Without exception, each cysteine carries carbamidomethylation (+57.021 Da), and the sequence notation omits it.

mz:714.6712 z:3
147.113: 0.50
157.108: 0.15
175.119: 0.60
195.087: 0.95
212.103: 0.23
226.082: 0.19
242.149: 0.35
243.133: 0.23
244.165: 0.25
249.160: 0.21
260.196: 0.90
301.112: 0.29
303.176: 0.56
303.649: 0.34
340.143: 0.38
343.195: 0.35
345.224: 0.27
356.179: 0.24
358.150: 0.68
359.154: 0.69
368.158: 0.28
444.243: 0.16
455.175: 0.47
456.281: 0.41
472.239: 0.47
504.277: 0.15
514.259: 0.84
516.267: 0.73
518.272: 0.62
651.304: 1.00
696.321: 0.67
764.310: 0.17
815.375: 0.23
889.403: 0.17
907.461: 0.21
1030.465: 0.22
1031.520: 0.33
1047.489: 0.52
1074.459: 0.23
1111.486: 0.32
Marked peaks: y1 = 147.11, y10 = 1111.49, b4 = 514.26, b8 = 1031.52, b8 2+ = 516.27, y10-CH4SO = 1047.49
Suggested sequence: RLEDFRVDPPM(+15.99)GEEGNHK
How sure: 0.60
Could also be: none
Measured neutral mass: 2140.992 Da

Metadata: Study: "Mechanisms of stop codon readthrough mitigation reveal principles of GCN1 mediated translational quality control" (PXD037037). The study covers Caenorhabditis elegans and Homo sapiens. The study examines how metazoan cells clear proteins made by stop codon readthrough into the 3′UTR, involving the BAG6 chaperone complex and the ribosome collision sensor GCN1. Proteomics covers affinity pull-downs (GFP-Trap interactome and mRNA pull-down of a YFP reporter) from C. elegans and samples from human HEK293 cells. The digestion used trypsin. Instrument = Q Exactive HF; fragmentation = HCD.